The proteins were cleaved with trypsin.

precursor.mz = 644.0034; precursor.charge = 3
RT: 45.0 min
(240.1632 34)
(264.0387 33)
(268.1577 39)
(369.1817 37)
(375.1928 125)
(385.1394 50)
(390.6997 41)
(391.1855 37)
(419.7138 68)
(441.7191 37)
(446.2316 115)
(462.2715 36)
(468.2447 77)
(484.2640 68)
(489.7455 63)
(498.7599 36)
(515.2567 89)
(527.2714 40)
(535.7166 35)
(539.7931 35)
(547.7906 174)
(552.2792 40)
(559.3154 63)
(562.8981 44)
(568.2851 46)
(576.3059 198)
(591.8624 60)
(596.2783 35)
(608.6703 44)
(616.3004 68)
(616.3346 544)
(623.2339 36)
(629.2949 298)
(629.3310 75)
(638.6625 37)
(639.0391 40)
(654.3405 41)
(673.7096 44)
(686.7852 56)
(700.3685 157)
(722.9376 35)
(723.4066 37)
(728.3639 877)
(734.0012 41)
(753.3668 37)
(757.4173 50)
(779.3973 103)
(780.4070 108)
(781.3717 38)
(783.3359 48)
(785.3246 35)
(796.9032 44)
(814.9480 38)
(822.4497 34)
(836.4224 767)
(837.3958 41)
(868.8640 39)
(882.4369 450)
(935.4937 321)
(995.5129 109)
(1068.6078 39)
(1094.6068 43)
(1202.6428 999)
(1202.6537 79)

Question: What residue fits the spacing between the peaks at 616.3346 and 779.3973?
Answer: Gap of 163.0627 observed, consistent with residue mass 163.0633 for tyrosine (Y).

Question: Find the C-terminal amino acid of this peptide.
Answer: Arginine (R).

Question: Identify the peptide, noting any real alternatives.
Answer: RAGTENVPGIVGYGLAAER
Chance of being right: 99%

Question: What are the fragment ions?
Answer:
m/z 369.1817: b4-NH3
m/z 375.1928: y3
m/z 441.7191: b9^2
m/z 446.2316: y4
m/z 468.2447: y9^2
m/z 489.7455: b10-NH3^2
m/z 515.2567: b5
m/z 547.7906: b11^2
m/z 559.3154: y5
m/z 576.3059: b12^2
m/z 616.3346: y6
m/z 629.2949: b6
m/z 700.3685: a7
m/z 728.3639: b7
m/z 779.3973: y7
m/z 836.4224: y8
m/z 882.4369: b9
m/z 935.4937: y9
m/z 995.5129: b10
m/z 1094.6068: b11
m/z 1202.6537: y12